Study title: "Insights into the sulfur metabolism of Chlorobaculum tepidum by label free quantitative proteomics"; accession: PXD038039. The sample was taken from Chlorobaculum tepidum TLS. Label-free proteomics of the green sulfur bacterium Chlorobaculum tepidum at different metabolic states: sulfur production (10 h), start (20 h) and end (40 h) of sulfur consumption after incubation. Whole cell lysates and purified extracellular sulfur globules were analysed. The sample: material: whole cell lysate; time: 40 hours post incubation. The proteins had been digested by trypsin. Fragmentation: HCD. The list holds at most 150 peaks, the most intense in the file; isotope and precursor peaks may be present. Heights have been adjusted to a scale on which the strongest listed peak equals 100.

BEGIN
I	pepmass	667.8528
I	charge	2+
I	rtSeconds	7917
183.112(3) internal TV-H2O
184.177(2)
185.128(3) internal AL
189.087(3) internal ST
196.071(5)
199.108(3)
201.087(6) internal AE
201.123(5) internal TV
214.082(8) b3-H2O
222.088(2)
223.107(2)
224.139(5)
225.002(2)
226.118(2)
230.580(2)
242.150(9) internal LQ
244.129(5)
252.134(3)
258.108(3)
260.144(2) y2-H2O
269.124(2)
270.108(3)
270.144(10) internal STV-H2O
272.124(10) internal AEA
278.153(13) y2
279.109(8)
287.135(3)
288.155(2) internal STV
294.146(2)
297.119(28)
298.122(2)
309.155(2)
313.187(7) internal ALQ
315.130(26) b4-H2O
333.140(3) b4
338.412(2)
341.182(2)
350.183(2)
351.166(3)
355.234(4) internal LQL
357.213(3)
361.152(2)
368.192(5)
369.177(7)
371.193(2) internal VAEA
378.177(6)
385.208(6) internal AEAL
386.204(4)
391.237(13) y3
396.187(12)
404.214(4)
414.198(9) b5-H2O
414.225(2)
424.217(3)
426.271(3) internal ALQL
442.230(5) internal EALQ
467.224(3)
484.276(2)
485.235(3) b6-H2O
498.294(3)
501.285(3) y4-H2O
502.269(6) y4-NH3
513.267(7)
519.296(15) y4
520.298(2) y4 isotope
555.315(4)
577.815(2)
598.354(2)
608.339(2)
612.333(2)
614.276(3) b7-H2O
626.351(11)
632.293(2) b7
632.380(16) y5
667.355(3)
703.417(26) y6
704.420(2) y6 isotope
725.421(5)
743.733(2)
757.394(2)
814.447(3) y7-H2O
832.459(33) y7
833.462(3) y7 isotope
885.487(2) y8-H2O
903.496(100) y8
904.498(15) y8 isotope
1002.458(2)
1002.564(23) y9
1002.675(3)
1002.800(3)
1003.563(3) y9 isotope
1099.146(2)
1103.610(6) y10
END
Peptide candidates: {"GSSTVAEALQLMK": "99%"}
PTMs: none
Calculated mass: 1333.6912 Da
Intensity explained: 68%
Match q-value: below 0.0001
From protein: CBS domain protein (CT2044, Q8KAV7)
Location: 25-37
Organism: Chlorobaculum tepidum
Precursor neutral mass: 1333.691 Da
Order not shown by the fragments: G1-S3, M12-K13